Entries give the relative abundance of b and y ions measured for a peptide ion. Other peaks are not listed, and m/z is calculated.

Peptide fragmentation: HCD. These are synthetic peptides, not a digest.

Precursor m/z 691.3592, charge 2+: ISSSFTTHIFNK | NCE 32
147.113 360 [y1]
201.123 819 [b2]
261.156 689 [y2]
288.155 30 [b3]
375.187 50 [b4]
380.211 60 [y6^2+]
408.224 859 [y3]
430.735 90 [y7^2+]
504.269 320 [y8^2+]
521.308 440 [y4]
522.256 20 [b5]
547.785 400 [y9^2+]
591.301 689 [y10^2+]
634.817 999 [y11^2+]
658.367 539 [y5]
759.415 529 [y6]
860.462 889 [y7]
861.410 519 [b8]
974.494 190 [b9]
1007.531 519 [y8]
1094.563 470 [y9]
1121.563 110 [b10]
1181.595 749 [y10]
1235.605 70 [b11]
1268.627 669 [y11]

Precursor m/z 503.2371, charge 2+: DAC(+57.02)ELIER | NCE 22
175.119 80 [y1]
187.071 200 [b2]
304.162 180 [y2]
347.102 220 [b3]
410.205 999 [y6^2+]
417.246 300 [y3]
445.724 70 [y7^2+]
476.145 120 [b4]
530.330 330 [y4]
589.229 120 [b5]
659.372 500 [y5]
702.313 40 [b6]
819.403 410 [y6]
831.355 10 [b7]

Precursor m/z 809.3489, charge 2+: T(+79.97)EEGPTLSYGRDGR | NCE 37
175.119 80 [y1]
232.140 999 [y2]
347.167 60 [y3]
405.696 30 [y7^2+]
462.238 50 [y8^2+]
560.290 30 [y5]
561.289 160 [y10^2+]
589.799 739 [y11^2+]
654.321 360 [y12^2+]
718.842 400 [y13^2+]
723.353 30 [y6]
810.385 100 [y7]
923.469 30 [y8]
1024.517 20 [y9]
1121.570 20 [y10]
1178.591 50 [y11]
1307.634 20 [y12]

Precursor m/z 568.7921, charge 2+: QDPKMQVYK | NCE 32
147.113 240 [y1]
244.093 200 [b2]
310.176 260 [y2]
398.723 30 [y6^2+]
409.245 50 [y3]
447.249 999 [y7^2+]
469.241 10 [b4]
495.739 20 [b8^2+]
504.763 20 [y8^2+]
537.303 70 [y4]
600.281 20 [b5]
668.344 270 [y5]
728.340 20 [b6]
796.439 110 [y6]
827.408 30 [b7]
893.491 589 [y7]
990.471 20 [b8]
1008.518 40 [y8]

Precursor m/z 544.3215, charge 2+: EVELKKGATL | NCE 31
132.102 240 [y1]
229.118 410 [b2]
233.150 240 [y2]
358.161 160 [b3]
365.745 140 [y7^2+]
430.266 390 [y8^2+]
478.774 320 [b9^2+]
479.800 470 [y9^2+]
489.303 370 [y5]
617.398 519 [y6]
730.482 460 [y7]
859.525 999 [y8]

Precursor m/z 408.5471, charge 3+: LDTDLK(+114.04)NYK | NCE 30
147.113 569 [y1]
229.118 809 [b2]
310.176 430 [y2]
330.166 150 [b3]
390.224 170 [y5^2+]
424.219 999 [y3]
445.193 210 [b4]
447.738 70 [y6^2+]
498.261 140 [y7^2+]
666.357 789 [y4]
779.441 589 [y5]
894.468 719 [y6]

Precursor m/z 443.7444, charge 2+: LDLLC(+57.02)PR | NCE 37
175.119 270 [y1]
229.118 529 [b2]
272.172 410 [y2]
342.202 140 [b3]
387.202 50 [y6^2+]
432.202 719 [y3]
545.286 939 [y4]
658.370 999 [y5]
773.397 869 [y6]

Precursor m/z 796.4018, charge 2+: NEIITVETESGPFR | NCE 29
175.119 30 [y1]
244.093 909 [b2]
357.177 959 [b3]
419.240 50 [y3]
470.261 130 [b4]
476.262 100 [y4]
561.775 10 [y10^2+]
563.294 140 [y5]
571.309 60 [b5]
618.317 20 [y11^2+]
670.377 10 [b6]
692.336 90 [y6]
793.384 240 [y7]
922.427 579 [y8]
1021.495 340 [y9]
1122.543 999 [y10]
1235.627 689 [y11]
1348.711 150 [y12]

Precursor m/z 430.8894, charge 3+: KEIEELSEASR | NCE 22
175.119 40 [y1]
231.619 10 [y4^2+]
258.145 20 [b2]
262.151 110 [y2]
275.135 210 [y5^2+]
315.161 40 [b5^2+]
331.677 50 [y6^2+]
333.188 509 [y3]
371.229 50 [b3]
371.703 20 [b6^2+]
415.219 110 [b7^2+]
462.231 529 [y4]
500.271 110 [b4]
549.263 999 [y5]
629.314 909 [b5]
662.347 60 [y6]
742.398 340 [b6]
829.430 60 [b7]
958.473 20 [b8]

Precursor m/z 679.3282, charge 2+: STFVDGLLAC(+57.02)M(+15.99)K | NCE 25
147.113 30 [y1]
189.087 110 [b2]
294.148 60 [y2]
336.155 360 [b3]
435.224 140 [b4]
454.179 220 [y3]
462.220 20 [y8^2+]
511.754 30 [y9^2+]
525.216 440 [y4]
550.251 90 [b5]
585.288 250 [y10^2+]
607.272 20 [b6]
635.812 20 [y11^2+]
638.300 390 [y5]
720.356 70 [b7]
751.384 80 [y6]
808.406 450 [y7]
833.440 50 [b8]
904.477 20 [b9]
923.432 999 [y8]
1022.501 430 [y9]
1169.569 170 [y10]
1211.543 10 [b11]

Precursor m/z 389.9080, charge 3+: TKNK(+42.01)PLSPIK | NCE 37
147.113 939 [y1]
179.128 70 [y3^2+]
230.150 609 [b2]
257.653 180 [b4^2+]
260.197 420 [y2]
306.179 90 [b5^2+]
344.193 350 [b3]
357.250 999 [y3]
444.282 859 [y4]
514.298 500 [b4]
557.366 200 [y5]
611.351 70 [b5]
654.419 320 [y6]

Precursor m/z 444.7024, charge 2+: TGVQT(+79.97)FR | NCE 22
159.076 599 [b2]
175.119 230 [y1]
258.145 490 [b3]
316.134 100 [y4^2+]
322.187 480 [y2]
365.668 809 [y5^2+]
386.203 190 [b4]
394.179 220 [y6^2+]
503.201 290 [y3]
631.260 999 [y4]
730.328 509 [y5]
787.350 539 [y6]

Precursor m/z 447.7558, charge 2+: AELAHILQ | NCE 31
147.076 999 [y1]
201.087 965 [b2]
260.160 169 [y2]
510.303 288 [y4]
522.267 491 [b5]
581.341 237 [y5]
635.351 508 [b6]
694.425 440 [y6]
748.435 169 [b7]

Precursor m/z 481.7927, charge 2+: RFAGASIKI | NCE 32
132.102 60 [y1]
260.197 410 [y2]
295.656 20 [b6^2+]
373.281 10 [y3]
375.214 10 [b3]
416.245 20 [b8^2+]
432.235 30 [b4]
503.272 120 [b5]
590.305 749 [b6]
703.389 999 [b7]
831.484 100 [b8]